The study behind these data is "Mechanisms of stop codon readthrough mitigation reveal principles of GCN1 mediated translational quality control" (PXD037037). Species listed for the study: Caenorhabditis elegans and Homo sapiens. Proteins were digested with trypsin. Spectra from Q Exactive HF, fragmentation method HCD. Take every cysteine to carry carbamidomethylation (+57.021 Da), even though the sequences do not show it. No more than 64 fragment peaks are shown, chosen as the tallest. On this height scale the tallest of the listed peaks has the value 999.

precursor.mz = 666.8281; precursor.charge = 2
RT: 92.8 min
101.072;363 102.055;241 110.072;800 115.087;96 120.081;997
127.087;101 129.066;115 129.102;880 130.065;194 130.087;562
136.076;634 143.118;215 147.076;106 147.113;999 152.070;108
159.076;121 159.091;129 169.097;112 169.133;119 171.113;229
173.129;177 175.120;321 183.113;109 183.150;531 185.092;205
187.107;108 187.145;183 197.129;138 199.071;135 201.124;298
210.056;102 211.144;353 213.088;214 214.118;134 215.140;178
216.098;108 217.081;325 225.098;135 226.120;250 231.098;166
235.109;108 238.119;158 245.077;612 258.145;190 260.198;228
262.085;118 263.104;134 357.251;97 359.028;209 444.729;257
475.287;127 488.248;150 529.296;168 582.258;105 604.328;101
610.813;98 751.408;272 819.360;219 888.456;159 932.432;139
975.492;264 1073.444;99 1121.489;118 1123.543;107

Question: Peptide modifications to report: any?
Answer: No.

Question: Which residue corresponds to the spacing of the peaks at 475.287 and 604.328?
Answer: The interval measures 129.041 and matches glutamate (E), residue mass 129.043.

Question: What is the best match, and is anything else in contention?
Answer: DELSHFESQLK, probability 0.99

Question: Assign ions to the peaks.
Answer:
101.072 → imm(Q)
102.055 → imm(E)
110.072 → imm(H)
120.081 → imm(F)
129.102 → y1-H2O
130.087 → y1-NH3
147.113 → y1
217.081 → a2
245.077 → b2
260.198 → y2
444.729 → y7^2
475.287 → y4
488.248 → y8^2
582.258 → b5
604.328 → y5
751.408 → y6
888.456 → y7
975.492 → y8
1073.444 → b9

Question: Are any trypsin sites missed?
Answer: No missed cleavages.

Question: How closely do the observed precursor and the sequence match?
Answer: Calculated m/z: 666.8251; error: +4.4 ppm.

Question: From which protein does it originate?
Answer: Alpha-2-macroglobulin RAP C-terminal domain-containing protein (5N226, G5EF26, Caenorhabditis elegans), residues 246 to 256.

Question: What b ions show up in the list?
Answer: b2, b5 and b9.